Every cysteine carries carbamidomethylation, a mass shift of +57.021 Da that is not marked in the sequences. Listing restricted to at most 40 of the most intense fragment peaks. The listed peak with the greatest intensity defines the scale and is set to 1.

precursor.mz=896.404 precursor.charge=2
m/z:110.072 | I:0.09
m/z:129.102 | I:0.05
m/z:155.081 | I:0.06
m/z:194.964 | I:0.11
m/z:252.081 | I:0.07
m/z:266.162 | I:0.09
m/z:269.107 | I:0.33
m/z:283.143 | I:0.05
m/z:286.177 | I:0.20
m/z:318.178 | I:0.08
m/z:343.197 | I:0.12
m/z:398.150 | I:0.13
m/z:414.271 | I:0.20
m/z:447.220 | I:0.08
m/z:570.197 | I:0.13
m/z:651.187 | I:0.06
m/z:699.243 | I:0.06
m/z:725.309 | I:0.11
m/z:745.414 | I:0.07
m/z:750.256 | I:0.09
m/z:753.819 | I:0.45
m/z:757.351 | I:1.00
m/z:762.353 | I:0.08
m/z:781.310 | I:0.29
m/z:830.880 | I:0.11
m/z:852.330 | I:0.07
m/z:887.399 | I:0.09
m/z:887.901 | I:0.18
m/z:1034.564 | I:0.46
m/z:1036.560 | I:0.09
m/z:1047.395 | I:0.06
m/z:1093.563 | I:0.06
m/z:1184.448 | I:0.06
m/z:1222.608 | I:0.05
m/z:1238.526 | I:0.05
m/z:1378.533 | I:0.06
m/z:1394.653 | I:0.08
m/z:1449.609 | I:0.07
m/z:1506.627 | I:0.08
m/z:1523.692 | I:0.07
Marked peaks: 343.197 y4; 745.414 y7 +HHK; 1093.563 y11; 1222.608 y12 +E; 1394.653 y14 +GD; 1523.692 y15 +E; 762.353 y15^2; 830.880 y16^2 +H; 269.107 b2 +MH; 398.150 b3 +E; 570.197 b5 +GD; 699.243 b6 +E; 1047.395 b10; 1184.448 b11 +H; 1449.609 b13 +HK; 725.309 b13^2; 887.399 precursor-H2O^2; 887.901 precursor-NH3^2; 110.072 imm H
Proposed sequence: MHEGDEGPGHHHKPGLG
How sure: 0.60
Other possibilities: MHEGDEGPGHHHKGPLG, probability 0.40
These differ by one swap of neighbours.

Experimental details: The sample originates from Homo sapiens. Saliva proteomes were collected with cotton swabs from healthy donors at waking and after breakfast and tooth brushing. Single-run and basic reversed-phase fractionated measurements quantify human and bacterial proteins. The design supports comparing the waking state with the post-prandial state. Conditions of this sample: material: saliva; clinical group: healthy; fraction: 4. The fragments were produced by HCD.